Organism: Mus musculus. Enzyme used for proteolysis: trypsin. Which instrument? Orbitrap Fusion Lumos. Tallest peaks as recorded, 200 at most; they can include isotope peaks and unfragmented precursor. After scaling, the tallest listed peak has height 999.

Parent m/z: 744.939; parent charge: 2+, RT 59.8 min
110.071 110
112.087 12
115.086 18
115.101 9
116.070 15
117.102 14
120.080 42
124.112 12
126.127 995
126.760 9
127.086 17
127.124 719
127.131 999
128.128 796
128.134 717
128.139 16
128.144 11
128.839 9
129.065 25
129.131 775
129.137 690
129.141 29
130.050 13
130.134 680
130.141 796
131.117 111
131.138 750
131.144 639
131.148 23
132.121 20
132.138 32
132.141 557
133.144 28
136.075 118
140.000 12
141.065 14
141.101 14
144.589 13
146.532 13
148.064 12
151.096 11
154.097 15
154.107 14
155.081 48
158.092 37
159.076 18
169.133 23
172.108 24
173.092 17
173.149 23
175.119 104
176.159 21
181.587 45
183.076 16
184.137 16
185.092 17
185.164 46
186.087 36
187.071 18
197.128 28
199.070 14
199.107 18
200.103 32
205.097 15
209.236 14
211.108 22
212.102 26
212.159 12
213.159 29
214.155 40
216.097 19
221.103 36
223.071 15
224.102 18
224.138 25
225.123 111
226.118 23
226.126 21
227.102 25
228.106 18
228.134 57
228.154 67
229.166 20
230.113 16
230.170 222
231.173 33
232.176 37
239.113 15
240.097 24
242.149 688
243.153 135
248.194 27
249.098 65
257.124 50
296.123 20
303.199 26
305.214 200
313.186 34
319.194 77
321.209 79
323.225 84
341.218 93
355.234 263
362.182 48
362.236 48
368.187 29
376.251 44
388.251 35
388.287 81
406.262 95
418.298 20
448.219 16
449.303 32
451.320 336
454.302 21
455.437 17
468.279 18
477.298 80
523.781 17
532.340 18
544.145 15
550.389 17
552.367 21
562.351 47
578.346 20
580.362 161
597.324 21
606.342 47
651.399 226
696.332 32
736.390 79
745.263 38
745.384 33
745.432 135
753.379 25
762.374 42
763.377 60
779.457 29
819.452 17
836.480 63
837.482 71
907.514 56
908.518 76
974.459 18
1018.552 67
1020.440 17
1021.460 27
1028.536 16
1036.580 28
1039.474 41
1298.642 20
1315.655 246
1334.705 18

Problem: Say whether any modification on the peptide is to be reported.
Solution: Yes, the peptide bears a TMTpro tag on K11.

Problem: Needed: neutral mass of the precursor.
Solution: Using (m/z − 1.00728) × 2, the mass is 1487.863 Da.

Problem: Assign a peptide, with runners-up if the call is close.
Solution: LQLVQAGQAEK[TMTpro]
Reliability: near certain

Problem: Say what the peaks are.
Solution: 127.131 [reporter ion], 126.127 [reporter ion], 130.141 [reporter ion], 128.128 [reporter ion], 129.131 [reporter ion], 131.138 [reporter ion], 127.124 [reporter ion], 128.134 [reporter ion], 129.137 [reporter ion], 242.149 [b2], 130.134 [reporter ion], 131.144 [reporter ion], 132.141 [reporter ion], 451.320 [y1], 355.234 [b3], 651.399 [y3], 305.214 [tag ion], 580.362 [y2], 243.153 [b2 iso1], 225.123 [b2-NH3], 341.218 [int QLV], 1018.552 [y7-NH3], 836.480 [y5], 907.514 [y6], 257.124 [int QAG], 562.351 [y2-H2O], 214.155 [a2], 132.138 [reporter ion], 779.457 [y4], 129.141 [reporter ion], 133.144 [reporter ion], 224.138 [b2-H2O], 131.148 [reporter ion], 454.302 [b4], 226.126 [b2-NH3 iso1], 819.452 [y5-NH3], 128.139 [reporter ion]

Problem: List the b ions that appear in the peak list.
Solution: b2, b3 and b4.

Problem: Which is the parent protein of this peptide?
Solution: Phenylalanine--tRNA ligase alpha subunit (Farsa, Q8C0C7), residues 140 to 150 (other genes whose proteins hold it: 1).